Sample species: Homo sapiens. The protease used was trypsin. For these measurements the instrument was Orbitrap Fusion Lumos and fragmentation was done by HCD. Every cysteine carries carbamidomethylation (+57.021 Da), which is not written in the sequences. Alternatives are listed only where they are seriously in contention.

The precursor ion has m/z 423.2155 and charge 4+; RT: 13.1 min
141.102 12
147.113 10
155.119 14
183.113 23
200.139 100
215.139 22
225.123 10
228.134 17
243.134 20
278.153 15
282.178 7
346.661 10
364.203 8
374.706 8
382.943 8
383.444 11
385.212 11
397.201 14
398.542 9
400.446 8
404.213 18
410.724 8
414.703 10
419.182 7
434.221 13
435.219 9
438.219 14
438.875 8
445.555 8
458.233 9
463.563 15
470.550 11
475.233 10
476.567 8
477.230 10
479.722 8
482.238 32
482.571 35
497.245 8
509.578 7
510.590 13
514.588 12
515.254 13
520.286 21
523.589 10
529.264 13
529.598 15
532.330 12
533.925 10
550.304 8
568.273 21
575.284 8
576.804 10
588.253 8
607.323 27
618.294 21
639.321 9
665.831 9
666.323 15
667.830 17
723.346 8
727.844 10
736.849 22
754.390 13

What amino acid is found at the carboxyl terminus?
Lysine [K].

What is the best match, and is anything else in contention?
NIQVSHQEFSK[+114.0429]MK (confident)

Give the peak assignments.
m/z 147.11: y1
m/z 200.14: a2
m/z 228.13: b2
m/z 278.15: y2
m/z 404.21: b7²⁺
m/z 445.56: y10³⁺
m/z 497.25: y7-H2O²⁺
m/z 520.29: y3
m/z 607.32: y4
m/z 618.29: y9²⁺
m/z 667.83: y10²⁺
m/z 723.35: y11-NH3²⁺
m/z 754.39: y5